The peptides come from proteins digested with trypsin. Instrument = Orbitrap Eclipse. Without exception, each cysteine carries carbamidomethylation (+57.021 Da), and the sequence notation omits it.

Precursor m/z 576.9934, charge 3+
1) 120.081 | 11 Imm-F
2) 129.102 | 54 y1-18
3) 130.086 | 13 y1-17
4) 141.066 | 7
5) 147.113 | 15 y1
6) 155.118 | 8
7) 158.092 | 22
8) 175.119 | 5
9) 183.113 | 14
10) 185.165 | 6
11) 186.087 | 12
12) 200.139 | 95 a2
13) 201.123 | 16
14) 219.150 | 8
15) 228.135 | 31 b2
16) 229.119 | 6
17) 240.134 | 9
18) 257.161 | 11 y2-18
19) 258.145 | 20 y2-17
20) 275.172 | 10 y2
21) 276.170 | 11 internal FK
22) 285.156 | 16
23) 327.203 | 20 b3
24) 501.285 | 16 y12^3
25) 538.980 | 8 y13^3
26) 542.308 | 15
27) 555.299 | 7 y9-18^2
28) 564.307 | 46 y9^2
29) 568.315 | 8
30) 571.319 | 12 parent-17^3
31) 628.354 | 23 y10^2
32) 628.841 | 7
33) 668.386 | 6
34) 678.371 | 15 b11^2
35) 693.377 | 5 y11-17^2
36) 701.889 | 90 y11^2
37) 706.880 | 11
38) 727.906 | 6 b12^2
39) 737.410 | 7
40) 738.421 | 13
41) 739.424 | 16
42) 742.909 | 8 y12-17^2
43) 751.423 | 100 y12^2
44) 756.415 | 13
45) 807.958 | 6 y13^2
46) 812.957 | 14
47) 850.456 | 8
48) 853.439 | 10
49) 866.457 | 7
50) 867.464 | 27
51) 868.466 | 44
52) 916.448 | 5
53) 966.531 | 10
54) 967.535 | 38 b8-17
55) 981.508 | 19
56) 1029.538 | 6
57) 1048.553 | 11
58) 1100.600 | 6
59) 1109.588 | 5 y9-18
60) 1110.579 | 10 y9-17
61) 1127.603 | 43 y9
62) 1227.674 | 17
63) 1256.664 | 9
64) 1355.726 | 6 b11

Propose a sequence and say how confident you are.
NLVFKPEREELVQK
Match probability: 99%